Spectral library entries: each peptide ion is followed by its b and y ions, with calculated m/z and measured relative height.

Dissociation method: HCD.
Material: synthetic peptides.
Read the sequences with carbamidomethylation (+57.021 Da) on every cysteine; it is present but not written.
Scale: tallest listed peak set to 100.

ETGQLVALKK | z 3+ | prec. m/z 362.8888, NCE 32
147.113: I = 35 y1
194.650: I = 1 y3++
230.168: I = 8 y4++
231.098: I = 3 b2
275.208: I = 55 y2
279.702: I = 8 y5++
336.244: I = 4 y6++
388.292: I = 23 y3
416.178: I = 8 b4
428.784: I = 5 y8++
459.329: I = 100 y4
529.262: I = 2 b5
558.397: I = 39 y5
671.481: I = 22 y6

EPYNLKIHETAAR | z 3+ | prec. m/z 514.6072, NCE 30
175.119: I = 44 y1
227.103: I = 7 b2
246.156: I = 6 y2
317.193: I = 13 y3
342.675: I = 72 y6++
399.217: I = 20 y7++
418.241: I = 67 y4
463.264: I = 73 y8++
498.269: I = 11 b8++
519.806: I = 64 y9++
547.283: I = 100 y5
576.828: I = 60 y10++
648.833: I = 7 b11++
658.359: I = 63 y11++
684.342: I = 56 y6
684.351: I = 56 b12++
706.886: I = 7 y12++
797.426: I = 23 y7

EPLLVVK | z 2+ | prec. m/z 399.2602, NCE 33
147.113: I = 86 y1
227.103: I = 2 b2
246.181: I = 100 y2
334.739: I = 13 y6++
345.250: I = 72 y3
458.334: I = 59 y4
571.418: I = 45 y5
668.471: I = 3 y6

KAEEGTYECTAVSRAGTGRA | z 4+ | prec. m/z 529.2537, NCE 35
200.139: I = 4 b2
231.127: I = 1 y5++
246.156: I = 1 y2
303.178: I = 1 y3
308.650: I = 1 b6++
329.182: I = 5 b3
344.696: I = 2 y7++
388.212: I = 21 y8++
390.182: I = 6 b7++
402.872: I = 3 y12+++
437.746: I = 64 y9++
454.703: I = 3 b8++
458.225: I = 6 b4
461.247: I = 5 y5
473.265: I = 86 y10++
515.246: I = 7 b5
523.789: I = 100 y11++
532.284: I = 6 y6
603.804: I = 91 y12++
616.294: I = 30 b6
668.325: I = 32 y13++
749.857: I = 5 y14++
779.357: I = 18 b7
908.400: I = 8 b8

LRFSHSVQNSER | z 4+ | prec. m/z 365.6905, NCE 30
175.119: I = 65 y1
196.100: I = 3 y3++
270.192: I = 8 b2
304.162: I = 51 y2
321.180: I = 50 b5++
364.696: I = 100 b6++
391.194: I = 29 y3
414.230: I = 23 b7++
417.261: I = 3 b3
449.557: I = 2 y11+++
478.259: I = 21 b8++
504.293: I = 16 b4
535.281: I = 3 b9++
641.352: I = 26 b5
728.384: I = 17 b6
827.452: I = 11 b7

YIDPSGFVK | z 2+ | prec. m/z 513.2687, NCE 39
147.113: I = 14 y1
246.181: I = 17 y2
277.155: I = 11 b2
317.682: I = 6 y6++
392.182: I = 5 b3
393.250: I = 9 y3
450.271: I = 15 y4
537.303: I = 17 y5
634.356: I = 100 y6
749.383: I = 30 y7
862.467: I = 4 y8

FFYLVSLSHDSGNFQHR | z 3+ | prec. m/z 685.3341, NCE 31
175.119: I = 13 y1
295.144: I = 65 b2
312.178: I = 7 y2
458.207: I = 26 b3
549.247: I = 20 y9++
587.305: I = 2 y4
592.763: I = 26 y10++
649.305: I = 13 y11++
692.821: I = 64 y12++
742.355: I = 78 y13++
758.369: I = 8 y6
798.898: I = 57 y14++
845.401: I = 26 y7
871.912: I = 14 b15++
880.429: I = 100 y15++
953.963: I = 12 y16++
960.428: I = 34 y8
1097.487: I = 19 y9
1184.519: I = 24 y10
1384.635: I = 10 y12

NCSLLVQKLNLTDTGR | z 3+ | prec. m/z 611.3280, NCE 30
175.119: I = 40 y1
275.081: I = 94 b2
333.188: I = 43 y3
362.113: I = 20 b3
448.215: I = 19 y4
472.255: I = 7 b8++
509.288: I = 30 y9++
549.263: I = 46 y5
573.317: I = 36 y10++
588.281: I = 11 b5
622.852: I = 79 y11++
662.347: I = 28 y6
679.394: I = 85 y12++
687.349: I = 18 b6
692.884: I = 9 b12++
735.936: I = 49 y13++
776.390: I = 62 y7
779.452: I = 100 y14++
889.474: I = 46 y8
1017.569: I = 25 y9
1145.627: I = 16 y10

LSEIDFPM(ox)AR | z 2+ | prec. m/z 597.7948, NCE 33
175.119: I = 7 y1
201.123: I = 30 b2
246.156: I = 5 y2
319.160: I = 4 y5++
330.166: I = 38 b3
393.191: I = 4 y3
433.215: I = 2 y7++
443.250: I = 3 b4
490.244: I = 85 y4
558.277: I = 4 b5
637.313: I = 71 y5
752.340: I = 100 y6
865.424: I = 41 y7
994.466: I = 21 y8
1081.498: I = 22 y9